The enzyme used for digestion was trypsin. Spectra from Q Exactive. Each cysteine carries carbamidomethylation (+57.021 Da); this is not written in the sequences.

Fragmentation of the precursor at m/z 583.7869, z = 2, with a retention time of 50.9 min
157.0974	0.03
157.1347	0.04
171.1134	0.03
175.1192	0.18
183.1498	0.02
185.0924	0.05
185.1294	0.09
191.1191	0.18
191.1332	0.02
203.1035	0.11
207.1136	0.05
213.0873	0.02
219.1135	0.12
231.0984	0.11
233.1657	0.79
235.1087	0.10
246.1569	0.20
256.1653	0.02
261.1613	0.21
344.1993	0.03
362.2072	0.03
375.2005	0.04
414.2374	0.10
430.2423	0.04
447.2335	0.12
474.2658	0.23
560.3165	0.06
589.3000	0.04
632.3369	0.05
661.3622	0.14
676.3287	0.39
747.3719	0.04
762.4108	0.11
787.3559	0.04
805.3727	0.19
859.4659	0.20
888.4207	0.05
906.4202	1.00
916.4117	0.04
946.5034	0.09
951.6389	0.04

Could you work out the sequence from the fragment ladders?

The precursor's neutral mass is 1165.559 Da, given m/z 583.7869 and charge 2+.

y series, C-terminal residue first, counted from water plus a proton (19.018):
y1 175.1192: +156.1014 = R
y2 246.1569: +71.0377 = A
y3 375.2005: +129.0436 = E
y4 474.2658: +99.0653 = V
y5 589.3000: +115.0342 = D
y6 676.3287: +87.0287 = S
y7 805.3727: +129.0440 = E
y8 906.4202: +101.0475 = T
The last y ion falls 260.15 short of MH+, which corresponds to tentatively F + L/I, order unknown

b series, read from the N-terminus, beginning at a proton (1.007):
b2 261.1613: +260.1540 = tentatively F + L/I, order unknown
b3 362.2072: +101.0459 = T

From these steps alone: <gap 260.1540>TESDVEAR.

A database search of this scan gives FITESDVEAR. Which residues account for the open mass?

Gap 260.1540 -> FI (260.152)
Peptide mass: 1165.562 Da (calculated).

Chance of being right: 99%
Peak annotations:
906.4202  y8
233.1657  a2
676.3287  y6
474.2658  y4
261.1613  b2
246.1569  y2
805.3727  y7
175.1192  y1
203.1035  internal TE-CO
231.0984  internal TE
375.2005  y3
589.3000  y5
787.3559  y7-H2O
362.2072  b3
344.1993  b3-H2O
213.0873  internal TE-H2O